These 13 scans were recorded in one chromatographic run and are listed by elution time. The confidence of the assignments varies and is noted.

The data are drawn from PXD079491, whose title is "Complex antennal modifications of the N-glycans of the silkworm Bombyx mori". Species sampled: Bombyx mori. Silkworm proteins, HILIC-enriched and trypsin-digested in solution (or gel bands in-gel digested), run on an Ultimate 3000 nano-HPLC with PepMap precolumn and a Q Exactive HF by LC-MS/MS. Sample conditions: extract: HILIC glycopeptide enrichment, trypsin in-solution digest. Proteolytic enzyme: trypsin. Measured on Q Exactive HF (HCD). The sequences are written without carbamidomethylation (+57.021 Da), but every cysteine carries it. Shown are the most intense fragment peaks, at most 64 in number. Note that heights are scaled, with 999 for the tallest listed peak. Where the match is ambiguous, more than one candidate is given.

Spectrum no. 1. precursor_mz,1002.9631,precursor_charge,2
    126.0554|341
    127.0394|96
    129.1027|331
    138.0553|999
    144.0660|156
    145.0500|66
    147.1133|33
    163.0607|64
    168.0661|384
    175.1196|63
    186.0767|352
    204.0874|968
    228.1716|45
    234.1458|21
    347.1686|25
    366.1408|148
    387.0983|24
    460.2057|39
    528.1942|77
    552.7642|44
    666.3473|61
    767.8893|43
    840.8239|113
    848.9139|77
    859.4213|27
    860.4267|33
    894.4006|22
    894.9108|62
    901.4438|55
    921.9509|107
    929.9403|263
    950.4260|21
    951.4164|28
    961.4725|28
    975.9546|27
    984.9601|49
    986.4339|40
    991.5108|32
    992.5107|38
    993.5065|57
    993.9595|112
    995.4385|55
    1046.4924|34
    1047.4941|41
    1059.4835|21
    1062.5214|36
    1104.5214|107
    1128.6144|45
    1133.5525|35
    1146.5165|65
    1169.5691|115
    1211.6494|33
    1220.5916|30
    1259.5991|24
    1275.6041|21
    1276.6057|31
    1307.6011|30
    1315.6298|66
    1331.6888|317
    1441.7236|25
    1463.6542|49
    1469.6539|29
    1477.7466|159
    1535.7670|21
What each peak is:
| m/z | ion |
|---|---|
| 147.1133 | y1 +K |
| 234.1458 | y2 +S |
| 1059.4835 | y11 |
| 1146.5165 | y12 +S |
| 1259.5991 | y13 +I |
| 460.2057 | b4 |
| 859.4213 | b8 |
| 129.1027 | y1-H2O |
| 993.9595 | prec-H2O²⁺ |
Proposed peptides:
1. KTDDGTQISSSTTSSSSTSK - 0.90
Calculated monoisotopic mass: 2003.9131 Da
Precursor error: -0.7 ppm
Cleavages seen: 6 of 19

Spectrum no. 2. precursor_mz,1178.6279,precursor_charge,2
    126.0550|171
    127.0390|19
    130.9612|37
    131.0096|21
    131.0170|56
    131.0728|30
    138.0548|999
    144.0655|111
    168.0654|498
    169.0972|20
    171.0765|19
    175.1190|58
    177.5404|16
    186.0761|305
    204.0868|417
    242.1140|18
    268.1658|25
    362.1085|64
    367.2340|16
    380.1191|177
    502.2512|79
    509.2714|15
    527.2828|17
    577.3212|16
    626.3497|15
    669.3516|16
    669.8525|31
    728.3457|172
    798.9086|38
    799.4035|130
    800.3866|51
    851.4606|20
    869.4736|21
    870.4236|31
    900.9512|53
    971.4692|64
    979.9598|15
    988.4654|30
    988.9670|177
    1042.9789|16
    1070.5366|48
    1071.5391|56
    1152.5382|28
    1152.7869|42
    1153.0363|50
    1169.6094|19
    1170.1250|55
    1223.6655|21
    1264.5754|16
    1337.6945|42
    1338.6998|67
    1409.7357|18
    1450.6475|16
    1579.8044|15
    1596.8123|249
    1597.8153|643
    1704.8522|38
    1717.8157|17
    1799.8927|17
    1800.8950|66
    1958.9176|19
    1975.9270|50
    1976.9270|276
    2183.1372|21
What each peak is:
| m/z | ion |
|---|---|
| 175.1190 | y1 +R |
| 577.3212 | y5 |
| 1223.6655 | y12 |
| 1169.6094 | prec-H2O²⁺ |
| 1170.1250 | prec-NH3²⁺ |
Proposed peptides:
1. VNAPNPQQQRPGAPVPQPPAHR - 0.60

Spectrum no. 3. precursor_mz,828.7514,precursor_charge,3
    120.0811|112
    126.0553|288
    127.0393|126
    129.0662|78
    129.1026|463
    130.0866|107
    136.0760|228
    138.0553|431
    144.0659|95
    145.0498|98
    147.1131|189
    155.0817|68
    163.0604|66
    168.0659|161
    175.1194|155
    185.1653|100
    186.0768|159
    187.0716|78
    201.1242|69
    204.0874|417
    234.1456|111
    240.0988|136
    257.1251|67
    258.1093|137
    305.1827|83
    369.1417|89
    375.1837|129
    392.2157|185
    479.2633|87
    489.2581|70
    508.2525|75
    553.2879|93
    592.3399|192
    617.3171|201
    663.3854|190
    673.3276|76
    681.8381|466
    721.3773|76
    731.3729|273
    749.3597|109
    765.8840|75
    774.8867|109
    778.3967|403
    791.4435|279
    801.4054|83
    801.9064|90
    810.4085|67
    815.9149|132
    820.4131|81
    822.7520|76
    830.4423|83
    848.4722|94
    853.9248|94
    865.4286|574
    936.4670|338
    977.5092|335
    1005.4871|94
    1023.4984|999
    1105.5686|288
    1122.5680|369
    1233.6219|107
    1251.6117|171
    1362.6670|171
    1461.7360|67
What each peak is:
| m/z | ion |
|---|---|
| 147.1131 | y1 +K |
| 234.1456 | y2 +S |
| 305.1827 | y3 +A |
| 392.2157 | y4 +S |
| 721.3773 | y7 +ESL |
| 778.3967 | y8 +G |
| 865.4286 | y9 +S |
| 936.4670 | y10 +A |
| 1023.4984 | y11 +S |
| 1122.5680 | y12 +V |
| 1251.6117 | y13 +E |
| 479.2633 | b4 |
| 663.3854 | b6 +LA |
| 791.4435 | b7 +Q |
| 848.4722 | b8 +G |
| 977.5092 | b9 +E |
| 489.2581 | b9²⁺ |
| 1105.5686 | b10 +Q |
| 553.2879 | b10²⁺ |
| 1233.6219 | b11 +Q |
| 617.3171 | b11²⁺ |
| 1362.6670 | b12 +E |
| 681.8381 | b12²⁺ |
| 1461.7360 | b13 +V |
| 731.3729 | b13²⁺ |
| 774.8867 | b14²⁺ +S |
| 810.4085 | b15²⁺ +A |
| 853.9248 | b16²⁺ +S |
| 129.1026 | y1-H2O |
| 130.0866 | y1-NH3 |
| 1005.4871 | y11-H2O |
| 673.3276 | b12-NH3²⁺ |
| 765.8840 | b14-H2O²⁺ |
| 801.4054 | b15-H2O²⁺ |
| 185.1653 | a2 |
| 822.7520 | prec-H2O³⁺ |
| 187.0716 | internal GE |
| 201.1242 | internal SL |
| 240.0988 | internal EQ-H2O |
| 257.1251 | internal QQ |
| 258.1093 | internal EQ |
| 801.9064 | b15-H2O²⁺ 13C |
Proposed peptides:
1. IVEHLAQGEQQEVSASGESLSASK - 0.99
Calculated monoisotopic mass: 2483.2140 Da
Precursor error: +7.4 ppm
Cleavages seen: 17 of 23
Protein: Exuperantia (692812, Q2F6A0)
Protein's organism: Bombyx mori

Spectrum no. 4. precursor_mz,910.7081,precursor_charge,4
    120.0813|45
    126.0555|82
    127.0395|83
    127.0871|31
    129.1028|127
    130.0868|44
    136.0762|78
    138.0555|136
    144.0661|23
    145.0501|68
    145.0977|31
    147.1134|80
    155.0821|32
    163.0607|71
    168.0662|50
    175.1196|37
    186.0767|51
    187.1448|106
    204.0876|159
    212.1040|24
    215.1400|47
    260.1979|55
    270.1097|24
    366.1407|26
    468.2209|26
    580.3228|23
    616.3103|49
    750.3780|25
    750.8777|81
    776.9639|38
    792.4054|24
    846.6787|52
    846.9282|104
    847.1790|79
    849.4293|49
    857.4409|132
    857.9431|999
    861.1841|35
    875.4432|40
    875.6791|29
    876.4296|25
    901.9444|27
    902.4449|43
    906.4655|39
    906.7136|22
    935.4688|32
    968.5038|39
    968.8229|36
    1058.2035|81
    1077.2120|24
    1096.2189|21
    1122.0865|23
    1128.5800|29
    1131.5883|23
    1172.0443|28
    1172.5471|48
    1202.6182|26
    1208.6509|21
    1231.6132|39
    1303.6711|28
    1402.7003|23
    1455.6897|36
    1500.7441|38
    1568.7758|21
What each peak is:
| m/z | ion |
|---|---|
| 260.1979 | y2 +KL |
| 1131.5883 | y10 |
| 1202.6182 | y11 +A |
| 1303.6711 | y12 +T |
| 1402.7003 | y28²⁺ |
| 1058.2035 | y32³⁺ |
| 1077.2120 | y33³⁺ +G |
| 1096.2189 | y34³⁺ +G |
| 1128.5800 | y35³⁺ +P |
| 468.2209 | b7 |
| 935.4688 | b22²⁺ |
| 1568.7758 | b35²⁺ |
| 136.0762 | imm Y |
Proposed peptides:
1. AAGGPGGPTAVANAYSTGRGGVATSHATAYGGPRPDEKL - 0.90
Calculated monoisotopic mass: 3638.7826 Da
Precursor error: +5.7 ppm
Cleavages seen: 11 of 38
Protein: Cuticle protein (101746215, A0A8R1WLL5)
Protein's organism: Bombyx mori

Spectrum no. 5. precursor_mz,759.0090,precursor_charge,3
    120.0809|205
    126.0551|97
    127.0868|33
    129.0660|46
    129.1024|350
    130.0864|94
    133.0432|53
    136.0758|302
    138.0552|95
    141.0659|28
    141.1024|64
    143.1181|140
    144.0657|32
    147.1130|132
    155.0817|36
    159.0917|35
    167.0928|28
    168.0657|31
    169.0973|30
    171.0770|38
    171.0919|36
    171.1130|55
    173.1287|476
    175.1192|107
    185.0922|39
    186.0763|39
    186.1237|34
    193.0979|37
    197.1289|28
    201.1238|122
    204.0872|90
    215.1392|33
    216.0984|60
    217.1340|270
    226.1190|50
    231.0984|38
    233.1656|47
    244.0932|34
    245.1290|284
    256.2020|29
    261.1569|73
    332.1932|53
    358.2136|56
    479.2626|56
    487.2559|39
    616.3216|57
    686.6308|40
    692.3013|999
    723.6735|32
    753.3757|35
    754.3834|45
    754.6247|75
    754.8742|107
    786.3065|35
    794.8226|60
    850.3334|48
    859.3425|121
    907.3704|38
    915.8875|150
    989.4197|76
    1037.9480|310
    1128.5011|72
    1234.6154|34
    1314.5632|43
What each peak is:
| m/z | ion |
|---|---|
| 147.1130 | y1 +K |
| 261.1569 | y2 +N |
| 332.1932 | y3 +A |
| 479.2626 | y4 +F |
| 616.3216 | y5 +H |
| 753.3757 | y6 +H |
| 1128.5011 | y10 |
| 1314.5632 | y12 +GE |
| 794.8226 | y14²⁺ +CN |
| 859.3425 | y15²⁺ +E |
| 915.8875 | y16²⁺ +I |
| 989.4197 | y17²⁺ +F |
| 1037.9480 | y18²⁺ +P |
| 692.3013 | y18³⁺ |
| 201.1238 | b2 +SI |
| 129.1024 | y1-H2O |
| 130.0864 | y1-NH3 |
| 786.3065 | y14-NH3²⁺ |
| 850.3334 | y15-H2O²⁺ |
| 907.3704 | y16-NH3²⁺ |
| 173.1287 | a2 |
| 216.0984 | internal GGT |
| 244.0932 | internal GEG |
| 358.2136 | internal IPF |
| 487.2559 | internal PFIE |
| 120.0809 | imm F |
| 133.0432 | imm C(cam) |
Proposed peptides:
1. SIPFIECNGEGGTCHHFANK - 0.99
Calculated monoisotopic mass: 2273.9946 Da
Precursor error: +4.6 ppm
Cleavages seen: 13 of 19

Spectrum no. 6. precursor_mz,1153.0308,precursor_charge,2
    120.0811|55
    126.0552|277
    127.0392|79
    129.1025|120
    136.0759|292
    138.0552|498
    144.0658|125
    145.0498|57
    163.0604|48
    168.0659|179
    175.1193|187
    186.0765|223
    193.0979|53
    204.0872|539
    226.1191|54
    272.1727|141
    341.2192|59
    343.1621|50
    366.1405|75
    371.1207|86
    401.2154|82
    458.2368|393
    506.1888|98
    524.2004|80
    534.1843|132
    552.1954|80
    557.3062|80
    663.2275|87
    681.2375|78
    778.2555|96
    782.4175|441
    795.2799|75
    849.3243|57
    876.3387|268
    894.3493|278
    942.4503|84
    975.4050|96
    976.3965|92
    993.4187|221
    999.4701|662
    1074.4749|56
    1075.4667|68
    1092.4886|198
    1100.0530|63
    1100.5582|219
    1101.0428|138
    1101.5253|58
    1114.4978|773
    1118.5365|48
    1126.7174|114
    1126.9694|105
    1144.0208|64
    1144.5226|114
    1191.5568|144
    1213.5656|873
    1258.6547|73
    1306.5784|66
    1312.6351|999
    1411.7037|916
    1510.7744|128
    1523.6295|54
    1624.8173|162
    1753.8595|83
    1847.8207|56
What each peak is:
| m/z | ion |
|---|---|
| 175.1193 | y1 +R |
| 401.2154 | y3 +PE |
| 458.2368 | y4 +G |
| 557.3062 | y5 +V |
| 782.4175 | y7 +PQ |
| 942.4503 | y8 +C |
| 999.4701 | y9 +G |
| 1114.4978 | y10 +D |
| 1213.5656 | y11 +V |
| 1312.6351 | y12 +V |
| 1411.7037 | y13 +V |
| 1510.7744 | y14 +V |
| 1624.8173 | y15 +N |
| 1753.8595 | y16 +E |
| 552.1954 | b5 |
| 681.2375 | b6 +E |
| 795.2799 | b7 +N |
| 894.3493 | b8 +V |
| 993.4187 | b9 +V |
| 1092.4886 | b10 +V |
| 1191.5568 | b11 +V |
| 1306.5784 | b12 +D |
| 1523.6295 | b14 +GC |
| 1847.8207 | b17 +PQV |
| 371.1207 | b4-H2O |
| 534.1843 | b5-H2O |
| 663.2275 | b6-H2O |
| 778.2555 | b7-NH3 |
| 876.3387 | b8-H2O |
| 975.4050 | b9-H2O |
| 976.3965 | b9-NH3 |
| 1074.4749 | b10-H2O |
| 1075.4667 | b10-NH3 |
| 524.2004 | a5 |
| 1144.0208 | prec-H2O²⁺ |
| 1144.5226 | prec-NH3²⁺ |
| 226.1191 | internal PQ |
| 343.1621 | internal ENV |
| 136.0759 | imm Y |
Proposed peptides:
1. ESDGYENVVVVDGCPQVGPER - 0.99
Calculated monoisotopic mass: 2304.0328 Da
Precursor error: +6.2 ppm
Cleavages seen: 14 of 20
Protein: Eukaryotic translation initiation factor 3 subunit B (eIF3-S9, Q1HDZ5)
Protein's organism: Bombyx mori

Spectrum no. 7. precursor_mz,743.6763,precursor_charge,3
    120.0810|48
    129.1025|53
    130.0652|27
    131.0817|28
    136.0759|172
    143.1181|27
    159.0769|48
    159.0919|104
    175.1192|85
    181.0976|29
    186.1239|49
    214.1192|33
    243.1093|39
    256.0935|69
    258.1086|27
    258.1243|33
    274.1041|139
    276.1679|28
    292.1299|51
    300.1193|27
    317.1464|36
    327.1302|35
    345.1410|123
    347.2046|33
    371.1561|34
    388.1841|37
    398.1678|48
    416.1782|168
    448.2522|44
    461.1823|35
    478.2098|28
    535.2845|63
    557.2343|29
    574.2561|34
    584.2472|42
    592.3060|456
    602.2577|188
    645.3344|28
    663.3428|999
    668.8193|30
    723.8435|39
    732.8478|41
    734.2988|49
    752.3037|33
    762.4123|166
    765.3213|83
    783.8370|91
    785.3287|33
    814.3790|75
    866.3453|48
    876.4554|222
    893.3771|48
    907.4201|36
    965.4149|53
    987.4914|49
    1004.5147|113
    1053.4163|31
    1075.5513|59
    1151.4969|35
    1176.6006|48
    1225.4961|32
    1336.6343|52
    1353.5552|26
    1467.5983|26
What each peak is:
| m/z | ion |
|---|---|
| 175.1192 | y1 +R |
| 276.1679 | y2 +T |
| 347.2046 | y3 +A |
| 448.2522 | y4 +T |
| 535.2845 | y5 +S |
| 592.3060 | y6 +G |
| 663.3428 | y7 +A |
| 762.4123 | y8 +V |
| 876.4554 | y9 +N |
| 1004.5147 | y10 +Q |
| 1075.5513 | y11 +A |
| 1176.6006 | y12 +T |
| 1336.6343 | y13 +C |
| 668.8193 | y13²⁺ |
| 732.8478 | y14²⁺ +Q |
| 814.3790 | y15²⁺ +Y |
| 907.4201 | y16²⁺ +W |
| 159.0769 | b2 +AS |
| 274.1041 | b3 +D |
| 345.1410 | b4 +A |
| 416.1782 | b5 +A |
| 602.2577 | b6 +W |
| 765.3213 | b7 +Y |
| 893.3771 | b8 +Q |
| 1053.4163 | b9 +C |
| 1225.4961 | b11 +TA |
| 1353.5552 | b12 +Q |
| 1467.5983 | b13 +N |
| 645.3344 | y7-H2O |
| 987.4914 | y10-NH3 |
| 723.8435 | y14-H2O²⁺ |
| 256.0935 | b3-H2O |
| 327.1302 | b4-H2O |
| 398.1678 | b5-H2O |
| 584.2472 | b6-H2O |
| 131.0817 | a2 |
| 317.1464 | a4 |
| 388.1841 | a5 |
| 186.1239 | internal NV-CO |
| 214.1192 | internal NV |
| 243.1093 | internal QN |
| 258.1086 | internal DAA |
| 258.1243 | internal AW |
| 292.1299 | internal YQ |
| 461.1823 | internal QCTA |
| 478.2098 | internal WYQ |
| 136.0759 | imm Y |
| 159.0919 | imm W |
Proposed peptides:
1. ASDAAWYQCTAQNVAGSTATR - 0.99
Calculated monoisotopic mass: 2227.9916 Da
Precursor error: +6.9 ppm
Cleavages seen: 19 of 20
Protein: KETTIN (Bmkettin, Q8T103)
Protein's organism: Bombyx mori

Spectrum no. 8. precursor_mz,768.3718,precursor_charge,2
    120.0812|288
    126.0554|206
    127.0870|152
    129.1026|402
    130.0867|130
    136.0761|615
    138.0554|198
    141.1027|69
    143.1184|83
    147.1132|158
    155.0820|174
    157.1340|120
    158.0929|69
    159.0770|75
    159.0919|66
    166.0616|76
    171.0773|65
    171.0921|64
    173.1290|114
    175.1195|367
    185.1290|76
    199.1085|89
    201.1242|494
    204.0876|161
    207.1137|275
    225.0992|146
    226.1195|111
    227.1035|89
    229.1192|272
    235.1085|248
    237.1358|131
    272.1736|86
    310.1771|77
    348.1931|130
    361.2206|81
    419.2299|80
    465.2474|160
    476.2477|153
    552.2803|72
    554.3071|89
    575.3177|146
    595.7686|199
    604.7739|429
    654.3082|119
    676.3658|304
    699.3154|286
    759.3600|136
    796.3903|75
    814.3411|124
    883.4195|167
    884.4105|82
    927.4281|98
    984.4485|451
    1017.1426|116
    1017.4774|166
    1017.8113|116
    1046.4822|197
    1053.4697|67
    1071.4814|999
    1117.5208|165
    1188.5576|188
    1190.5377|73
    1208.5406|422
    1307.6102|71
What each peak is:
| m/z | ion |
|---|---|
| 147.1132 | y1 +K |
| 310.1771 | y2 +Y |
| 796.3903 | y7 |
| 883.4195 | y8 +S |
| 1046.4822 | y9 +Y |
| 1117.5208 | y10 +A |
| 1188.5576 | y11 +A |
| 235.1085 | b2 +SF |
| 348.1931 | b3 +I |
| 419.2299 | b4 +A |
| 129.1026 | y1-H2O |
| 130.0867 | y1-NH3 |
| 207.1137 | a2 |
| 120.0812 | imm F |
| 136.0761 | imm Y |
Proposed peptides:
1. SFIAAYSSVNGEYK - 0.98
Calculated monoisotopic mass: 1534.7304 Da
Precursor error: -0.9 ppm
Cleavages seen: 8 of 13
Protein: Uncharacterized protein (101739385, A0A8R2DKW3)
Protein's organism: Bombyx mori
Another precursor seems to contribute: DIVHSGLDYTMER [z=2] - y1 175.1195, b2 229.1192, b4 465.2474, b5 552.2803, y5 699.3154, y6 814.3411, y7 927.4281, y8 984.4485, y9 1071.4814, y10 1208.5406, y11 1307.6102

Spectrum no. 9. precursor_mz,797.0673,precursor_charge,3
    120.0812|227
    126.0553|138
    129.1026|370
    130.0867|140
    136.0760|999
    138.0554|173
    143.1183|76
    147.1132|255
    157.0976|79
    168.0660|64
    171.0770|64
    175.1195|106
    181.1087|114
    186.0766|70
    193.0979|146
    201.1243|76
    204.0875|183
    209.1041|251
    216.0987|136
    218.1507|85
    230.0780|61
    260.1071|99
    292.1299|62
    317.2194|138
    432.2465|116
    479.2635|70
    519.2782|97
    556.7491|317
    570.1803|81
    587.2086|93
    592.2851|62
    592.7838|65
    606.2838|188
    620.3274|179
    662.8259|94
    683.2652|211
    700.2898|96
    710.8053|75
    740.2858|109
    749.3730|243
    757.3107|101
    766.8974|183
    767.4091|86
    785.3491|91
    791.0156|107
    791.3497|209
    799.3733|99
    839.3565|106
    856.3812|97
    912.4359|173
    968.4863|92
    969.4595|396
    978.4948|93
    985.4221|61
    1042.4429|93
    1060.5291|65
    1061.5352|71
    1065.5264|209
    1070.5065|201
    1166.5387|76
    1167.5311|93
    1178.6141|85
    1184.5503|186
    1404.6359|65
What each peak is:
| m/z | ion |
|---|---|
| 147.1132 | y1 +K |
| 218.1507 | y2 +A |
| 479.2635 | y4 +NF |
| 978.4948 | y9 |
| 1065.5264 | y10 +S |
| 1178.6141 | y11 +I |
| 209.1041 | b2 +HA |
| 556.7491 | b11²⁺ |
| 606.2838 | b12²⁺ +V |
| 662.8259 | b13²⁺ +I |
| 799.3733 | b16²⁺ +SGE |
| 129.1026 | y1-H2O |
| 130.0867 | y1-NH3 |
| 201.1243 | y2-NH3 |
| 181.1087 | a2 |
| 120.0812 | imm F |
Proposed peptides:
1. HAAGEHTHGVDVISGEVVDNFAK - 0.90
Calculated monoisotopic mass: 2388.1458 Da
Precursor error: +14.3 ppm
Cleavages seen: 9 of 22
Protein: T-complex protein 1 subunit eta (A0A8R2APR7)
Protein's organism: Bombyx mori

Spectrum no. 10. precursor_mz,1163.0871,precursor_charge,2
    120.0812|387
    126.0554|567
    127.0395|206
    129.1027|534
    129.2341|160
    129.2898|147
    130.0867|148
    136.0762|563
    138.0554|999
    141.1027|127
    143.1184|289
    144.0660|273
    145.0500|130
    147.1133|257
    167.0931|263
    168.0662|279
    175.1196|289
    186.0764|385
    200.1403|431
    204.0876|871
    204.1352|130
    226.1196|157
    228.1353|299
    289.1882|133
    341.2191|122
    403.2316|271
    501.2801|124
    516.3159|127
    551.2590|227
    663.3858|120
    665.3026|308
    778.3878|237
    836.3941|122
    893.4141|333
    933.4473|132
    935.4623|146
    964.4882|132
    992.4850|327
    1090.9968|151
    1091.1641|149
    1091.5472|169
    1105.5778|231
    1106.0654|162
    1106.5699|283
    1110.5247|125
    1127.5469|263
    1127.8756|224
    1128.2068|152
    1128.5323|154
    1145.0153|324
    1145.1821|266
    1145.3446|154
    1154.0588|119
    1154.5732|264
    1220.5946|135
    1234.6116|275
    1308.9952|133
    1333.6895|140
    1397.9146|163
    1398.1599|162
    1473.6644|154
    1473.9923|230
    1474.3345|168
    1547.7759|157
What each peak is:
| m/z | ion |
|---|---|
| 175.1196 | y1 +R |
| 1220.5946 | y11 |
| 836.3941 | b7 |
| 992.4850 | b8 +R |
| 1105.5778 | b9 +L |
| 1333.6895 | b11 +ID |
| 964.4882 | a8 |
| 1154.0588 | prec-H2O²⁺ |
| 1154.5732 | prec-NH3²⁺ |
| 120.0812 | imm F |
Proposed peptides:
1. SFTDQEKRLIDASVVVSCDR - 0.90
Calculated monoisotopic mass: 2324.1431 Da
Precursor error: +7.1 ppm
Cleavages seen: 5 of 19
Protein: Ig-like domain-containing protein (A0A8R1WHS9)
Protein's organism: Bombyx mori

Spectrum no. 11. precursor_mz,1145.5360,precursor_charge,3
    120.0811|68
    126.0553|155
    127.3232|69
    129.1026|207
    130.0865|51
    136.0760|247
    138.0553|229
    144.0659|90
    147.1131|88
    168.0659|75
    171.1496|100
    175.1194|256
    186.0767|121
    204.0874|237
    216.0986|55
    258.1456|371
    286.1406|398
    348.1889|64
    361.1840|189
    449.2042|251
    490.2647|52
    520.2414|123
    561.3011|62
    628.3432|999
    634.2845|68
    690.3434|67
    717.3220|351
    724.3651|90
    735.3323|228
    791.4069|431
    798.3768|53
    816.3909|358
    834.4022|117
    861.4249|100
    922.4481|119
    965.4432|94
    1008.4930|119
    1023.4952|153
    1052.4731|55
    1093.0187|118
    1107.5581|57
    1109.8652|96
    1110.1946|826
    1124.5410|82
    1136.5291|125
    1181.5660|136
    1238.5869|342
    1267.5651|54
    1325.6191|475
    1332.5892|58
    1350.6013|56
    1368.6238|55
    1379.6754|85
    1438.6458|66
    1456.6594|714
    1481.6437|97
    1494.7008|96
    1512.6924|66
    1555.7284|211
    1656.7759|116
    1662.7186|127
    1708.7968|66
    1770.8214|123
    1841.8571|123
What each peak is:
| m/z | ion |
|---|---|
| 147.1131 | y1 +K |
| 348.1889 | y3 +SN |
| 490.2647 | y5 +AA |
| 561.3011 | y6 +A |
| 724.3651 | y7 +Y |
| 861.4249 | y8 +H |
| 1008.4930 | y9 +F |
| 1107.5581 | y10 +V |
| 1379.6754 | y13 +GNT |
| 690.3434 | y13²⁺ |
| 1494.7008 | y14 +D |
| 1708.7968 | y16 +DV |
| 1368.6238 | y25²⁺ |
| 1512.6924 | b13 |
| 1841.8571 | b16 +TID |
| 129.1026 | y1-H2O |
| 130.0865 | y1-NH3 |
| 1267.5651 | b11-NH3 |
| 634.2845 | b11-NH3²⁺ |
| 798.3768 | b14-H2O²⁺ |
| 171.1496 | a2 |
| 120.0811 | imm F |
| 136.0760 | imm Y |
Proposed peptides:
1. VVQCLVSHNCSLDTIDVDGNTVFHYAAASNK - 0.90
Calculated monoisotopic mass: 3433.6031 Da
Precursor error: -4.9 ppm
Cleavages seen: 14 of 30
Protein: phospholipase A2 (A0A8R1WNI2)
Protein's organism: Bombyx mori

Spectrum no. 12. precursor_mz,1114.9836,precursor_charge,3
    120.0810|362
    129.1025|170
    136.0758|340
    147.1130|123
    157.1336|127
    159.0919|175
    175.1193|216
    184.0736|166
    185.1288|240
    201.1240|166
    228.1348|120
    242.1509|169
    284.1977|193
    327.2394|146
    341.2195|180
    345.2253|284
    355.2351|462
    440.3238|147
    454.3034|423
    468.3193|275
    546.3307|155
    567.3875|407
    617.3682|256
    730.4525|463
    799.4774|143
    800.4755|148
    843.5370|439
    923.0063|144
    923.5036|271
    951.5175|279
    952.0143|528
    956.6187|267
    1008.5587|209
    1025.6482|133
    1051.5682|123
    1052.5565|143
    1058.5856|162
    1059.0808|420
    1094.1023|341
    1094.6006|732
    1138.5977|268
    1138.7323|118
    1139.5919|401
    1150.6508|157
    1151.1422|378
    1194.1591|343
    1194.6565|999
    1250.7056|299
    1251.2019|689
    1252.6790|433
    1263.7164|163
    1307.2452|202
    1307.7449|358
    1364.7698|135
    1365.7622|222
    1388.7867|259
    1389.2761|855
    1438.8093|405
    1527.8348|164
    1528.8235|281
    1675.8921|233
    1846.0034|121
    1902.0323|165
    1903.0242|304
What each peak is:
| m/z | ion |
|---|---|
| 175.1193 | y1 +R |
| 345.2253 | y3 +GI |
| 799.4774 | y8 |
| 1051.5682 | y10 +HD |
| 1138.5977 | y11 +S |
| 1364.7698 | y13 +II |
| 1527.8348 | y14 +Y |
| 923.0063 | y17²⁺ +GLF |
| 1902.0323 | y18 +G |
| 951.5175 | y18²⁺ |
| 1058.5856 | y20²⁺ +TL |
| 1094.1023 | y21²⁺ +A |
| 1150.6508 | y22²⁺ +I |
| 1194.1591 | y23²⁺ +S |
| 1250.7056 | y24²⁺ +I |
| 1307.2452 | y25²⁺ +L |
| 1388.7867 | y26²⁺ +Y |
| 185.1288 | b2 +IA |
| 355.2351 | b4 +IG |
| 468.3193 | b5 +L |
| 567.3875 | b6 +V |
| 730.4525 | b7 +Y |
| 843.5370 | b8 +L |
| 956.6187 | b9 +I |
| 1025.6482 | b10-H2O |
| 1138.7323 | b11-H2O |
| 1263.7164 | b24-H2O²⁺ |
| 157.1336 | a2 |
| 327.2394 | a4 |
| 440.3238 | a5 |
| 201.1240 | internal IS |
| 228.1348 | internal LGG |
| 242.1509 | internal AIG |
| 284.1977 | internal IGL |
| 341.2195 | internal LGGL |
| 120.0810 | imm F |
| 136.0758 | imm Y |
| 800.4755 | y8 13C |
| 923.5036 | y17²⁺ 13C |
| 952.0143 | y18²⁺ 13C |
| 1094.6006 | y21²⁺ 13C |
| 1251.2019 | y24²⁺ 13C |
| 1307.7449 | y25²⁺ 13C |
| 1365.7622 | y13 13C |
| 1903.0242 | y18 13C |
Proposed peptides:
1. IAIGLVYLISIATLGGLFYIISHDVGIANGIR - 0.98
Calculated monoisotopic mass: 3341.9115 Da
Precursor error: +5.2 ppm
Cleavages seen: 19 of 31
Protein: Succinate dehydrogenase [ubiquinone] cytochrome b small subunit (A0A8R2AKP4)
Protein's organism: Bombyx mori

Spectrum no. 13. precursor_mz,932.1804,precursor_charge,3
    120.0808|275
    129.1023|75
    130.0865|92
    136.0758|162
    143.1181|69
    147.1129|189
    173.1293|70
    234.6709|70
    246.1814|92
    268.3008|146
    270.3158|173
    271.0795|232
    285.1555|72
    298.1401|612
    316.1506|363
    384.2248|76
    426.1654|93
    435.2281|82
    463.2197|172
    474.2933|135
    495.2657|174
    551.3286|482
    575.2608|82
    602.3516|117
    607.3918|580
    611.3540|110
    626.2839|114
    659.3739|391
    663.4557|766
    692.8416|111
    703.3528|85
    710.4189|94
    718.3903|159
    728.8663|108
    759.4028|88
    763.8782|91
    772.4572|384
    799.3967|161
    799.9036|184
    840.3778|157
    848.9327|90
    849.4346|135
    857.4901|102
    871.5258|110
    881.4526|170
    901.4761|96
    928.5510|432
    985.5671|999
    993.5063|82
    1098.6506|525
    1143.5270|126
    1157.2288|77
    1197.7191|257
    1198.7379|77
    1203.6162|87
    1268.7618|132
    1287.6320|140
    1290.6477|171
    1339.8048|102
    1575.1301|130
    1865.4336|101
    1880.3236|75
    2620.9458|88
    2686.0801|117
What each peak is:
| m/z | ion |
|---|---|
| 147.1129 | y1 +K |
| 246.1814 | y2 +V |
| 173.1293 | y3²⁺ +V |
| 474.2933 | y4 +E |
| 602.3516 | y5 +Q |
| 659.3739 | y6 +G |
| 772.4572 | y7 +I |
| 871.5258 | y8 +V |
| 928.5510 | y9 +G |
| 985.5671 | y10 +G |
| 1098.6506 | y11 +I |
| 1197.7191 | y12 +V |
| 1268.7618 | y13 +A |
| 1339.8048 | y14 +A |
| 316.1506 | b3 +DSL |
| 463.2197 | b4 +F |
| 626.2839 | b5 +Y |
| 840.3778 | b7 +DV |
| 1143.5270 | b10 +FGV |
| 129.1023 | y1-H2O |
| 130.0865 | y1-NH3 |
| 298.1401 | b3-H2O |
| 285.1555 | internal AAAA |
| 426.1654 | internal FYD |
| 120.0808 | imm F |
| 136.0758 | imm Y |
Proposed peptides:
1. DSLFYDVFGVVAAAAAVIGGVIGQEVVK - 0.99
Calculated monoisotopic mass: 2793.4953 Da
Precursor error: +8.6 ppm
Cleavages seen: 19 of 27
Protein: SUMO-1 activating enzyme (733026, Q1HPK7)
Protein's organism: Bombyx mori